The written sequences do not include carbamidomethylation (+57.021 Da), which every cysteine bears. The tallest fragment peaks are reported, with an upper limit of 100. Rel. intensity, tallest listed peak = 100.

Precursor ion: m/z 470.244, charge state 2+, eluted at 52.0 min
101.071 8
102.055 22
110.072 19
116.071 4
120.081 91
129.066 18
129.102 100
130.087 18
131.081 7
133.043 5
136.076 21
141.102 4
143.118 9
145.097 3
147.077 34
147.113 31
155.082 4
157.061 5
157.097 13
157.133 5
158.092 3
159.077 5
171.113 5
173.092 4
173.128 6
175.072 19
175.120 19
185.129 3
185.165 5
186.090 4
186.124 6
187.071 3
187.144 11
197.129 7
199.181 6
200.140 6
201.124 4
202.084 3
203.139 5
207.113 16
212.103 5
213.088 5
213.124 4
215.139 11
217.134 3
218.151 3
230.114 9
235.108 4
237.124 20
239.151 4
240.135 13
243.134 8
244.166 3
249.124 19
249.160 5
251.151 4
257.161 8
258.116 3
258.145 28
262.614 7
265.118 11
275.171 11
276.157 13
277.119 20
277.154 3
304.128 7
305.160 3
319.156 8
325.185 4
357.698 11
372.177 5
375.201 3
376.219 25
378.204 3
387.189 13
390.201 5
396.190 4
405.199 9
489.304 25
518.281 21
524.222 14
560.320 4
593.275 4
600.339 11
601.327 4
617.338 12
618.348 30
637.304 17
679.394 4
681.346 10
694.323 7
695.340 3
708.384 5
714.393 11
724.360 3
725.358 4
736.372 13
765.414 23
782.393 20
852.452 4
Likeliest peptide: SSFELTQK [secure, 99%]
Modifications: none
Molecular formula: C41H66N10O15
Calculated monoisotopic mass: 938.4709 Da
Intensity explained: 44%
From protein: Methyltransferase type 11 domain-containing protein (DPMN_101365, A0A9D4R9N1)
Position in protein: 109-116
Residues whose order the peaks leave open: none
Assignments: 147.11 is y1 | 275.17 is y2 | 376.22 is y3 | 489.30 is y4 | 618.35 is y5 | 765.41 is y6 | 852.45 is y7 | 175.07 is b2 | 129.10 is y1-H2O | 130.09 is y1-NH3 | 257.16 is y2-H2O | 258.15 is y2-NH3 | 600.34 is y5-H2O | 157.06 is b2-H2O | 304.13 is b3-H2O | 147.08 is a2 | 390.20 is FEL internal | 101.07 is imm(Q) | 102.06 is imm(E) | 120.08 is imm(F)

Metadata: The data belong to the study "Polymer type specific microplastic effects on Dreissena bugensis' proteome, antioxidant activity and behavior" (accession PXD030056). The sample analysed here came from Dreissena rostriformis bugensis. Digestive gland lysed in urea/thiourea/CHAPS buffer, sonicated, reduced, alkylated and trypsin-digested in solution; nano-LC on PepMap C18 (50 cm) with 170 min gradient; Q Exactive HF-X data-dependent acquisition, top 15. The sample: material: digestive gland. The digest was prepared with trypsin. Run on Q Exactive HF-X.